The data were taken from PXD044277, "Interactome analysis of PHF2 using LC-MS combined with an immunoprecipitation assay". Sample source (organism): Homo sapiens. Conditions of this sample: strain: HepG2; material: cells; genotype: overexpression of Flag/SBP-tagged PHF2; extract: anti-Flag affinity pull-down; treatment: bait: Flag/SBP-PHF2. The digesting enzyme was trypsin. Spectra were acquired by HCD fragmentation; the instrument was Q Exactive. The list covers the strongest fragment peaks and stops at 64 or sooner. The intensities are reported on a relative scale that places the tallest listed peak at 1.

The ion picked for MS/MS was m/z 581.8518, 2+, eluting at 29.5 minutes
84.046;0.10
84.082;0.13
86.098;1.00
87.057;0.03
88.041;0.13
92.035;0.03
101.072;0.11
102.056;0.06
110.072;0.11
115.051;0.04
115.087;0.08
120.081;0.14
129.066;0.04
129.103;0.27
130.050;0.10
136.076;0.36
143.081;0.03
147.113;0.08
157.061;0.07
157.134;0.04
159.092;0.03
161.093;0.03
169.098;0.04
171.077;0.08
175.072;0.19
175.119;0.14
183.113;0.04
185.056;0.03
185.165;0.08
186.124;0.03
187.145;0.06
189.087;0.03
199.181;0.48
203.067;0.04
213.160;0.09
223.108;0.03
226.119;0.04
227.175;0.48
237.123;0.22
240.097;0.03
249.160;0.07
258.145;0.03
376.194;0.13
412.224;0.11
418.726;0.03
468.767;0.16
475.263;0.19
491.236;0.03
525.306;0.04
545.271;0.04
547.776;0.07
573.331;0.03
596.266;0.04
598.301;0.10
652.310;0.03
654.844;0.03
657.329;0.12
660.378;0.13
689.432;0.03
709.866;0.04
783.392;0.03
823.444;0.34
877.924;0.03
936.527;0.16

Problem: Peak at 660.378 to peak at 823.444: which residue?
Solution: Observed 163.066, residue mass 163.063, matched to tyrosine (Y).

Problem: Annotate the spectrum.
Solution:
m/z 175.119: y1
m/z 376.194: y3
m/z 475.263: y4
m/z 660.378: y5
m/z 823.444: y6
m/z 412.224: y6++
m/z 936.527: y7
m/z 468.767: y7++
m/z 525.306: y8++
m/z 227.175: b2
m/z 199.181: a2
m/z 573.331: parent-NH3++
m/z 86.098: imm. L/I
m/z 87.057: imm. N
m/z 136.076: imm. Y

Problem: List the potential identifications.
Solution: LLIYK(cam)VSNR
Probability: 0.90

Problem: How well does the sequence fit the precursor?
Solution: Against the calculated m/z of 581.8508, the error is +1.8 ppm.

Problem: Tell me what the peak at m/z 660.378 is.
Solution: m/z 660.378 is assigned as y5, that is, the last 5 residues (KVSNR), charge 1+.

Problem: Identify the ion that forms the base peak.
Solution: Peak at m/z 86.098, assigned imm. L/I: the immonium ion of leucine or isoleucine.

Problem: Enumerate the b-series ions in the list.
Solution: b2.